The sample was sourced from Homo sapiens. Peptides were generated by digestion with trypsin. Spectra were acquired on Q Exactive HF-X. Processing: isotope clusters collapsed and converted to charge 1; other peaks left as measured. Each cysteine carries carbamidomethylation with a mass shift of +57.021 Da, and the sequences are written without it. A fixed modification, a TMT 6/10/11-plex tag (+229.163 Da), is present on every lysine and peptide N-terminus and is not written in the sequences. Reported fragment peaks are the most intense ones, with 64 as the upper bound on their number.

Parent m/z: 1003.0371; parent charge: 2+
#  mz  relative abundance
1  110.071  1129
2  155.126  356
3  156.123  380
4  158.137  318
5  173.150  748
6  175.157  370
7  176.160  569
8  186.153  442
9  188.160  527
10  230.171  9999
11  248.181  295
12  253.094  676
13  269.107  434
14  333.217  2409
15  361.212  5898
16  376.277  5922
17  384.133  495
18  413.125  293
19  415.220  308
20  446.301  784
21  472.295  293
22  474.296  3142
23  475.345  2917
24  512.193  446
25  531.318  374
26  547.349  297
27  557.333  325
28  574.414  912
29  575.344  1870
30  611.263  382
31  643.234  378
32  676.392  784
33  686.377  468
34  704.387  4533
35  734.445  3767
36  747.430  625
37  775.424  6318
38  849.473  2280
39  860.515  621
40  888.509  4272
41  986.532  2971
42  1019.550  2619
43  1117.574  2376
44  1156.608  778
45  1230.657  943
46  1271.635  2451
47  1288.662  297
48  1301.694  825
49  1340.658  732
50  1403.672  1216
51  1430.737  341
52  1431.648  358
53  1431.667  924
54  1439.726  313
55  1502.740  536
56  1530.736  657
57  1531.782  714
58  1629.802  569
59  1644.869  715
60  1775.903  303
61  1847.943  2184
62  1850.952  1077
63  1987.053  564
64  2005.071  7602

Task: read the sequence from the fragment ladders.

Taking the precursor at m/z 1003.0371 with its charge of 2+, we get a neutral mass of 2004.060 Da.

y-ion ladder, read starting at the C-terminus, from H2O plus a proton (19.018):
y1 376.277: +357.259 = K(+229.16)
y2 475.345: +99.068 = V
y3 574.414: +99.069 = V
y4 734.445: +160.031 = C(+57.02)
y5 849.473: +115.028 = D
y6 986.532: +137.059 = H
y7 1117.574: +131.042 = M
y8 1230.657: +113.083 = L/I
y9 1301.694: +71.037 = A
y10 1430.737: +129.043 = E
y11 1531.782: +101.045 = T
y12 1644.869: +113.087 = L/I
Mass difference, last y ion to MH+: 360.20 = M with the terminal +229.16

b-ion ladder, read starting at the N-terminus, from a single proton (1.007):
b1 361.212: +360.205 = M with the terminal +229.16
b2 474.296: +113.084 = L/I
b3 575.344: +101.048 = T
b4 704.387: +129.043 = E
b5 775.424: +71.037 = A
b6 888.509: +113.085 = L/I
b7 1019.550: +131.041 = M
b8 1156.608: +137.058 = H
b9 1271.635: +115.027 = D
b10 1431.667: +160.032 = C(+57.02)
b11 1530.736: +99.069 = V
b12 1629.802: +99.066 = V
From the last b ion to the whole peptide (MH+, less water): 357.25 = K(+229.16)

Record: peptide MLTEAIMHDCVVK, matched; mass 2004.061 Da, calculated. The masses do not tell L from I, so that choice is not read from the ladders.

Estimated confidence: almost certain, 99%
Explained peaks: 376.277 y1, 475.345 y2, 574.414 y3, 734.445 y4, 849.473 y5, 986.532 y6, 1117.574 y7, 1230.657 y8, 1301.694 y9, 1430.737 y10, 1531.782 y11, 1644.869 y12, 361.212 b1, 474.296 b2, 575.344 b3, 704.387 b4, 775.424 b5, 888.509 b6, 1019.550 b7, 1156.608 b8, 1271.635 b9, 1431.667 b10, 1530.736 b11, 1629.802 b12, 557.333 b3-H2O, 686.377 b4-H2O, 333.217 a1, 446.301 a2, 547.349 a3, 676.392 a4, 747.430 a5, 860.515 a6, 1403.672 a10, 1502.740 a11, 2005.071 prec, 253.094 internal HD, 269.107 internal MH, 384.133 internal MHD, 413.125 internal HDC, 415.220 internal LTEA, 512.193 internal HDCV, 110.071 immonium H, 230.171 tag ion